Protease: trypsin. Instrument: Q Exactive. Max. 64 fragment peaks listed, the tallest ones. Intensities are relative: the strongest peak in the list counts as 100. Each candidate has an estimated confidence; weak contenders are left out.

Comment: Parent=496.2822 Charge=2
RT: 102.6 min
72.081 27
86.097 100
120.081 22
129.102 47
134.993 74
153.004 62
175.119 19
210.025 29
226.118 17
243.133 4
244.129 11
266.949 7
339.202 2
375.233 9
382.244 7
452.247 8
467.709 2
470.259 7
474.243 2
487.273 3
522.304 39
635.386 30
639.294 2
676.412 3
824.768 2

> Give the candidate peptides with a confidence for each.
(ac)-ADKLFSIR, 0.99

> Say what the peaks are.
* 86.097 = L/I immonium
* 120.081 = F immonium
* 175.119 = y1
* 244.129 = int(DK)
* 375.233 = y3
* 382.244 = y6++
* 452.247 = b4-H2O
* 470.259 = b4
* 487.273 = p-H2O++
* 522.304 = y4
* 635.386 = y5

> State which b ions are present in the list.
b4.

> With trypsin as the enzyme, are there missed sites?
1 altogether: after K3.